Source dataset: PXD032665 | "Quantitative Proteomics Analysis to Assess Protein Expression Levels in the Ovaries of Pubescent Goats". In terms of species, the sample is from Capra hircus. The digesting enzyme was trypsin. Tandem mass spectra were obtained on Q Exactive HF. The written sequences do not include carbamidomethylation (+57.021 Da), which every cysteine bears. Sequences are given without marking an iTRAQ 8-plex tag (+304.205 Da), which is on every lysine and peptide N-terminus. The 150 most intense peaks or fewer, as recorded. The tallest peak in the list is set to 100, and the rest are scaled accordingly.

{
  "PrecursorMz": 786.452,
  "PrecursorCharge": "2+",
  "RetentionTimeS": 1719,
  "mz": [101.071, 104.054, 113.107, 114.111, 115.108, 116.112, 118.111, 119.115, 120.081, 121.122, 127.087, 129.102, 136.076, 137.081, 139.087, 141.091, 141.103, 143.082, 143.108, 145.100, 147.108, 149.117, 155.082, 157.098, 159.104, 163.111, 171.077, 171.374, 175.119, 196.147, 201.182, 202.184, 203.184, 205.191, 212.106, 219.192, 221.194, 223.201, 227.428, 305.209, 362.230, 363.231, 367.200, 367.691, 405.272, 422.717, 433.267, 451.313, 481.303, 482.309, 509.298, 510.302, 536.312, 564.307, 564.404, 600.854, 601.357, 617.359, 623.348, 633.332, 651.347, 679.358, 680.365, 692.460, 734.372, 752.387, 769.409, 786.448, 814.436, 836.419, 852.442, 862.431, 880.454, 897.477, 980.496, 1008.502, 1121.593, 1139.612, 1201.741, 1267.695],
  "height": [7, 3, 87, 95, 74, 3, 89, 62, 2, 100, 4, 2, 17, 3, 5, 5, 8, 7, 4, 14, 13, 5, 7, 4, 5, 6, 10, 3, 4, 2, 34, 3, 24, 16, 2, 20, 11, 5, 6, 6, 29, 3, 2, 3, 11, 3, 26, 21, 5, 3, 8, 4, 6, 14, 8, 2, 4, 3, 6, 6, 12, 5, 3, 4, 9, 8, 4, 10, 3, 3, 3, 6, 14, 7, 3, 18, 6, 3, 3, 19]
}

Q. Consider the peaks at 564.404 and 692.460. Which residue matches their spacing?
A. gap=128.056; residue=glutamine (Q); residue mass=128.059

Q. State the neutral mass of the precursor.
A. 1570.889 Da = 2 × (m/z − 1.00728).

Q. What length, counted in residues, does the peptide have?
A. A total of 9 residues.

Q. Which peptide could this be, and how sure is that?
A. GAMSTQQIK (almost certain)

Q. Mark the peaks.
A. 101.071 (imm Q), 104.054 (imm M), 113.107 (tag reporter), 114.111 (tag reporter), 115.108 (tag reporter), 116.112 (tag reporter), 118.111 (tag reporter), 119.115 (tag reporter), 121.122 (tag reporter), 305.209 (tag ion), 362.230 (b1), 363.231 (b1 iso1), 405.272 (a2), 433.267 (b2), 451.313 (y1), 536.312 (a3), 564.307 (b3), 564.404 (y2), 623.348 (a4), 633.332 (b4-H2O), 651.347 (b4), 692.460 (y3), 734.372 (b5-H2O), 752.387 (b5), 786.448 (precursor++), 862.431 (b6-H2O), 880.454 (b6), 1008.502 (b7), 1121.593 (b8), 1139.612 (y7)